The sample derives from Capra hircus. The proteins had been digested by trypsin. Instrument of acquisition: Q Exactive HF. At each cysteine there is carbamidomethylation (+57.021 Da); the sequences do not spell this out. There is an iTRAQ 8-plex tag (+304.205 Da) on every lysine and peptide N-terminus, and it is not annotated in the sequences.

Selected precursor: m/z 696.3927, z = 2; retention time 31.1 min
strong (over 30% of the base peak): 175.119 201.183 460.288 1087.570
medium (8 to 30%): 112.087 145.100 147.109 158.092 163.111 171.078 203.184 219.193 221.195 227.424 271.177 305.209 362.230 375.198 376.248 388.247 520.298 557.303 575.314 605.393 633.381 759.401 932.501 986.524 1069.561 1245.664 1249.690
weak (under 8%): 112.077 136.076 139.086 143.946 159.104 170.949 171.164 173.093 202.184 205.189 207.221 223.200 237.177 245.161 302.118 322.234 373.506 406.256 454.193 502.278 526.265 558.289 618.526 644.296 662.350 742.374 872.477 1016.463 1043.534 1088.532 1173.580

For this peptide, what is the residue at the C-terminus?
It is arginine (R).

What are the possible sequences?
TNLPSN[Deamidated]TALR (0.99)

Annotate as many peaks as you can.
112.087 [imm R-NH3]; 158.092 [y1-NH3]; 173.093 [int TA]; 175.119 [y1]; 271.177 [y2-NH3]; 406.256 [b1]; 460.288 [y4]; 520.298 [b2]; 557.303 [y5-H2O]; 558.289 [y5-NH3]; 575.314 [y5]; 605.393 [a3]; 633.381 [b3]; 662.350 [y6]; 742.374 [y7-NH3]; 759.401 [y7]; 872.477 [y8]; 932.501 [b6]; 986.524 [y9]; 1087.570 [b8-NH3]